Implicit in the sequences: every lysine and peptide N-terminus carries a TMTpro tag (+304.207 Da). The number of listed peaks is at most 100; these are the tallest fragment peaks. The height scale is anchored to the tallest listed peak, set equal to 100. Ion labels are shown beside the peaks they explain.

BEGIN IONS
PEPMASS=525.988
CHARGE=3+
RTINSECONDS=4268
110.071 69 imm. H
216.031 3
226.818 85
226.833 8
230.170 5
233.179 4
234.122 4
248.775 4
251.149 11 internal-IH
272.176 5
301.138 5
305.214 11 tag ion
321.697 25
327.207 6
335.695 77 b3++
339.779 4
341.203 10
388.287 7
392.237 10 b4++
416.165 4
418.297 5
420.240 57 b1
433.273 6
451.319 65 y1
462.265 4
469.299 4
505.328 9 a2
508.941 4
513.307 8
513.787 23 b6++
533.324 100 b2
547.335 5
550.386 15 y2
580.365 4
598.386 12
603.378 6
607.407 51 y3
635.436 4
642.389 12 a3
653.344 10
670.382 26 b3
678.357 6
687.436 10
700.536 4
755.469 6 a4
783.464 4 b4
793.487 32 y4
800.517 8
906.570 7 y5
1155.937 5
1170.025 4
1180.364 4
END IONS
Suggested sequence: DIHLWGVK
Match confidence: 99%
Runners-up: none close
Modifications: only the fixed ones
Elemental formula: C62[13C]14H120N14[15N]4O17
Matched intensity: 67%
Backbone bonds with an ion: 7 of 7
Stretches of unproven order: none

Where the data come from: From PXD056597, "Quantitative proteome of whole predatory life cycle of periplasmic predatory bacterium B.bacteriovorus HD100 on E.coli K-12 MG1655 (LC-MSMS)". The sample originates from Bdellovibrio bacteriovorus HD100. Experimental condition: strain: HD100 and K-12 MG1655; material: cell pellet; genotype: wild type; medium: Ca/HEPES buffer. The sample was digested using trypsin. Analysis was carried out on Orbitrap Fusion Lumos.